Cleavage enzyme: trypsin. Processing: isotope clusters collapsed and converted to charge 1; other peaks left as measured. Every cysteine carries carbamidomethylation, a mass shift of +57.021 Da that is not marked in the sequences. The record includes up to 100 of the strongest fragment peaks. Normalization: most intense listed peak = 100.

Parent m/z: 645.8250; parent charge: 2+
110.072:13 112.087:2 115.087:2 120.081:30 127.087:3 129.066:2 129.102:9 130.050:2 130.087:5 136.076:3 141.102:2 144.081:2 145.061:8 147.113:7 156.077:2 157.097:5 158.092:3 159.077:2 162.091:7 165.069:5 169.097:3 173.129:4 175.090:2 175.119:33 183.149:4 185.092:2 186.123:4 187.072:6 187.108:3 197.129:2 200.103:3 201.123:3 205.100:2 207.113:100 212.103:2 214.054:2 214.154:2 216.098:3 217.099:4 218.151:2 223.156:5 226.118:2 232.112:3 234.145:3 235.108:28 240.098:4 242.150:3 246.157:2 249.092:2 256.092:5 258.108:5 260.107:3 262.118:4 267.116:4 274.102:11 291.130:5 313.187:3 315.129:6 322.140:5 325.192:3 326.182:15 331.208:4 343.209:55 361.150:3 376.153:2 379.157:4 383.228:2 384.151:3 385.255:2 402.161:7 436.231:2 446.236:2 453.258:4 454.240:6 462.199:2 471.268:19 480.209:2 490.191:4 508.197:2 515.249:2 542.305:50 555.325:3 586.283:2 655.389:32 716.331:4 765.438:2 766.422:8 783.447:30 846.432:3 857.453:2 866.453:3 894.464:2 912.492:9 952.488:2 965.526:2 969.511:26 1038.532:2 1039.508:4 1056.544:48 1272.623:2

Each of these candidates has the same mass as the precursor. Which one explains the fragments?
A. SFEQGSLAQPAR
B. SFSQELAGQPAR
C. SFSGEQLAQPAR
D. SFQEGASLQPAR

Pick C, SFSGEQLAQPAR.

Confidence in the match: secure, 99%
Assigned peaks: 112.087 immonium R-NH3, 120.081 immonium F, 141.102 internal PA-CO, 145.061 internal SG, 158.092 y1-NH3+, 159.077 internal GE-CO, 169.097 internal PA, 175.119 y1+, 187.072 internal GE, 200.103 internal AQ, 207.113 a2+, 214.154 internal QL-CO, 217.099 b2-H2O+, 226.118 internal QP, 235.108 b2+, 240.098 internal EQ-H2O, 242.150 internal QL, 246.157 y2+, 256.092 internal SGE-H2O, 258.108 internal EQ, 274.102 internal SGE, 313.187 internal QLA, 315.129 internal GEQ, 322.140 b3+, 326.182 y3-NH3+, 343.209 y3+, 361.150 b4-H2O+, 402.161 internal SGEQ, 453.258 y4-H2O+, 454.240 y4-NH3+, 471.268 y4+, 490.191 b5-H2O+, 542.305 y5+, 655.389 y6+, 766.422 y7-NH3+, 783.447 y7+, 912.492 y8+, 952.488 y9-NH3+, 969.511 y9+, 1038.532 y10-H2O+, 1039.508 y10-NH3+, 1056.544 y10+